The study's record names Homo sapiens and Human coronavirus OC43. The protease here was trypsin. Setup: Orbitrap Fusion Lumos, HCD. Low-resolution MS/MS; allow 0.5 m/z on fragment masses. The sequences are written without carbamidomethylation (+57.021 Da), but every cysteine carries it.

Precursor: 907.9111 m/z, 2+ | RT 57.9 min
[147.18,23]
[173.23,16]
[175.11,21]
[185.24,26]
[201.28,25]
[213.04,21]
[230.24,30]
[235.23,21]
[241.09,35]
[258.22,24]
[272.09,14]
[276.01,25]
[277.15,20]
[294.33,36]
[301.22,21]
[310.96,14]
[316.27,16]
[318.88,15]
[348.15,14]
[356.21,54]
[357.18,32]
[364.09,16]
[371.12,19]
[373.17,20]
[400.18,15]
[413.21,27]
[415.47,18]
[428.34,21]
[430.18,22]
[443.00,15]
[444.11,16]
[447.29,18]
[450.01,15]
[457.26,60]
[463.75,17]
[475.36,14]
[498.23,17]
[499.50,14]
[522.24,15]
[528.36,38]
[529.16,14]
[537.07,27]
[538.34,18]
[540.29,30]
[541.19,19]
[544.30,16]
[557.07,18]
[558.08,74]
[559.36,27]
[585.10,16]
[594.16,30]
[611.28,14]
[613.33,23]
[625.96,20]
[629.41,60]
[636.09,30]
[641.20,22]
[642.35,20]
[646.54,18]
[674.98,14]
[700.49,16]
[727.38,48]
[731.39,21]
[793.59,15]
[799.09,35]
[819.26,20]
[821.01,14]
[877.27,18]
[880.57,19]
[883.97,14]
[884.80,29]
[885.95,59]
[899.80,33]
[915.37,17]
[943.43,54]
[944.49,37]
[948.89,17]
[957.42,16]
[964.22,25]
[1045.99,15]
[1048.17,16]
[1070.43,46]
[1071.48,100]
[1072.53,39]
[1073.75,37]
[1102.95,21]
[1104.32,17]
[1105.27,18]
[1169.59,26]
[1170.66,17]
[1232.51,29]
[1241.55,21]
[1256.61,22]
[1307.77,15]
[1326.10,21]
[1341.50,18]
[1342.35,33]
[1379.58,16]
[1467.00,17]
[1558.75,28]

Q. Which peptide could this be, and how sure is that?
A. QEDSDAVWNELAYFK
Certainty: very high

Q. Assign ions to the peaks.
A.
ion	m/z
y3	457.26
b6-NH3	629.41
b3-NH3	356.21
b7-H2O	727.38
y8	1070.43
y4	528.36
y2	294.33
b2-NH3	241.09
precursor-NH3(2+)	899.80
a2	230.24
y9	1169.59
b2	258.22
y1	147.18
b3	373.17
y9+i	1170.66
y7(2+) or b4-NH3	443.00
y4+i	529.16

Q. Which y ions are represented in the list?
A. y1, y2, y3, y4, y8 and y9.